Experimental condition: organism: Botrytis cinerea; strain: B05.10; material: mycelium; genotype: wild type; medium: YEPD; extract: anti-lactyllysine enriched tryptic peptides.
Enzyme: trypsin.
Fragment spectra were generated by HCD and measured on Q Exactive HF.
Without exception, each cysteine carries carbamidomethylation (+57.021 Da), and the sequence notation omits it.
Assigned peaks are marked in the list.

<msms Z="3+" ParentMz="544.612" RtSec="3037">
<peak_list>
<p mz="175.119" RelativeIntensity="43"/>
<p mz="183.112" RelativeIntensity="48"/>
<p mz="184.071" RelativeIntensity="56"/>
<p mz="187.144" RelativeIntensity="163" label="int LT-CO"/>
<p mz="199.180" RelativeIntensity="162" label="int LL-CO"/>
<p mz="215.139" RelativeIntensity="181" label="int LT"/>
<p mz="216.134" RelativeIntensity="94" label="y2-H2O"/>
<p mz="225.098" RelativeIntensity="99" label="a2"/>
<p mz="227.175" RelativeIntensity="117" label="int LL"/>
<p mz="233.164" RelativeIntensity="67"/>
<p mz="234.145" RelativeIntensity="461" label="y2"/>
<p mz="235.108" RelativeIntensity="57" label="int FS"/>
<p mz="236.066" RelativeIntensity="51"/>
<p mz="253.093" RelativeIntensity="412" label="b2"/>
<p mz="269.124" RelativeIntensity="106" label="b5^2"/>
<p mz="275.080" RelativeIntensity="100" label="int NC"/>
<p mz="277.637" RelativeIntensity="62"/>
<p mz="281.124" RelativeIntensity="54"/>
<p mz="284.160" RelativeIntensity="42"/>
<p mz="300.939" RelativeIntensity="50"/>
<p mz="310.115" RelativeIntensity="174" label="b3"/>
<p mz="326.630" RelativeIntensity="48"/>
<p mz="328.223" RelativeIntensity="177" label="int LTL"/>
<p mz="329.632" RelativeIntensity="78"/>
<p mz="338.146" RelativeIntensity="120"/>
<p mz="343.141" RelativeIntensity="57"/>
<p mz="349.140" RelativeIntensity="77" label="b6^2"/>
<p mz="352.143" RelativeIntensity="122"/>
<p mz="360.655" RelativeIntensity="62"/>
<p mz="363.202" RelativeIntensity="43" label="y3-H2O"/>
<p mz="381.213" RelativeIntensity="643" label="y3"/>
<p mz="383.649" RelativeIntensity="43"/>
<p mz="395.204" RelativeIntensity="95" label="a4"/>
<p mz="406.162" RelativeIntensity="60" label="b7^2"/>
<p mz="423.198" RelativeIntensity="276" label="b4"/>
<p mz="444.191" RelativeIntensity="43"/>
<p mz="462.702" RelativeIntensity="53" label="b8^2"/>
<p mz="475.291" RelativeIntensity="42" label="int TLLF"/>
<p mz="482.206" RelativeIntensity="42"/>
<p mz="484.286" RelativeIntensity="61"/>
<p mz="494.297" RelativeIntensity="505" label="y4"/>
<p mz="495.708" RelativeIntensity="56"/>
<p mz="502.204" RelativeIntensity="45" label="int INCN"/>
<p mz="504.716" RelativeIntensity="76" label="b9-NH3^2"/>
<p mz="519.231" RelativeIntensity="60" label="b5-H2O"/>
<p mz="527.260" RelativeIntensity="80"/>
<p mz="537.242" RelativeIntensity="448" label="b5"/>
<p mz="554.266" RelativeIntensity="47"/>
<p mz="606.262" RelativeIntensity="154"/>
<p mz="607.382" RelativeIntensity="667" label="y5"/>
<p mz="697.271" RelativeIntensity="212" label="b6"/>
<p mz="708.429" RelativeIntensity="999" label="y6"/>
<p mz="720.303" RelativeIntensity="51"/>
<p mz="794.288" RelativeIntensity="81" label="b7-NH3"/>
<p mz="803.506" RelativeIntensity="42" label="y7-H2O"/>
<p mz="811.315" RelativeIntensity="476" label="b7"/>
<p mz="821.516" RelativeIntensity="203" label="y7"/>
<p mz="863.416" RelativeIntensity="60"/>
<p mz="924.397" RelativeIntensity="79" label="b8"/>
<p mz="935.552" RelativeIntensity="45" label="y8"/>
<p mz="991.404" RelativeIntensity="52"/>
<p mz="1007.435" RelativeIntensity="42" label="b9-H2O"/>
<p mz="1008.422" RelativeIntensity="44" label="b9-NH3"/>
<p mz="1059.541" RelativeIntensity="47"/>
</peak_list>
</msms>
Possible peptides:
- DHGINCNLTLLFSK [0.99]
Mods: only the fixed ones
Monoisotopic mass: 1630.8137 Da
Share of listed intensity explained: 82%
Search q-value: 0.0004